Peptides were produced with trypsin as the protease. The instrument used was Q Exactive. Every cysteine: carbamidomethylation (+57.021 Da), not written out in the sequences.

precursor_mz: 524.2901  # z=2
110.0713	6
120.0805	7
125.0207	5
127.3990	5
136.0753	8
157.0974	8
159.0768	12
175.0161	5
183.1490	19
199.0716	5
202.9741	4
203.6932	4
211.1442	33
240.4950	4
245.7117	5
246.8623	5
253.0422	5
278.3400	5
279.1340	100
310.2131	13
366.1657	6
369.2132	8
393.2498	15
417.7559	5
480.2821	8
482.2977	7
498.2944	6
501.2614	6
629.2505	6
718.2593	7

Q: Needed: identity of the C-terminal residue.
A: Tyrosine (Y)

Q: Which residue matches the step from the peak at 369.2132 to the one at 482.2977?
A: The gap equals 113.0845 and corresponds to leucine or isoleucine (L/I), which has a residue mass of 113.0841.

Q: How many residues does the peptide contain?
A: 10 residues long.

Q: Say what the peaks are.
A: {"136.0753": "imm(Y)", "159.0768": "b2", "183.1490": "internal IP-CO", "211.1442": "internal IP", "279.1340": "y2", "310.2131": "internal PIV", "366.1657": "y3", "369.2132": "b4", "482.2977": "b5", "498.2944": "internal PIVTS"}

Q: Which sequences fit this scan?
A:
1. TGIPIVTSPY - firm

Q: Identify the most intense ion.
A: m/z: 279.1340 | Ion: y2 | Description: the last 2 residues (PY), charge 1+

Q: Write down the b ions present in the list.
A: b2, b4 and b5.